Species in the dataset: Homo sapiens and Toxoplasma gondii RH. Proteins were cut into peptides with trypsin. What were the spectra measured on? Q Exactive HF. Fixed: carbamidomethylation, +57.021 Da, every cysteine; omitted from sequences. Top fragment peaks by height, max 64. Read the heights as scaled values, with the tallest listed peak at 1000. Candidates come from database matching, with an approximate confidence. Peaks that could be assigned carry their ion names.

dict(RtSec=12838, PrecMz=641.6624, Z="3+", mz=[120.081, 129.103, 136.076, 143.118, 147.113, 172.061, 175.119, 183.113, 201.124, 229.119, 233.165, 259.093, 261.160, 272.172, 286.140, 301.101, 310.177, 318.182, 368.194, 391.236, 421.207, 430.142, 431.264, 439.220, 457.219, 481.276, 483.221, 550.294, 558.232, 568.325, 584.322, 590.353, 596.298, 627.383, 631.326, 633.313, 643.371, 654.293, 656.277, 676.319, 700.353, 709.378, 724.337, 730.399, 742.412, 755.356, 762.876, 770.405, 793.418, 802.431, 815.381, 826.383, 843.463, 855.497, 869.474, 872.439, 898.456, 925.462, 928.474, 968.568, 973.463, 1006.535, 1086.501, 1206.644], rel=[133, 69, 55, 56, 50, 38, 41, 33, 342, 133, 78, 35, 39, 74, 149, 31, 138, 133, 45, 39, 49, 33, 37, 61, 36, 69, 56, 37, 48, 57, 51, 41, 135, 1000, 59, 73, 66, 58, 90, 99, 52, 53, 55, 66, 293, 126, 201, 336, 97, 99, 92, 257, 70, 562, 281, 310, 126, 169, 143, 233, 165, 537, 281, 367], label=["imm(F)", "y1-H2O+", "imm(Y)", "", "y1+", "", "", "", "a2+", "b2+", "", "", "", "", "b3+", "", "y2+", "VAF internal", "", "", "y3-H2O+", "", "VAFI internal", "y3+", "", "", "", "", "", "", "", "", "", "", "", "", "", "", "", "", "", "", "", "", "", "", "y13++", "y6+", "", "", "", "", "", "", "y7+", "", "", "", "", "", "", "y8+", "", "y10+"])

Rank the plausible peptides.
  DLGLSACSLHVAFIEYK (high, 99%)

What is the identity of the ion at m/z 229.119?
The peak at m/z 229.119 belongs to b2+, i.e. the first 2 residues (DL), charge 1+.

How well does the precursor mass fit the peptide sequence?
From the calculated m/z, 641.6609, an error of +2.4 ppm follows.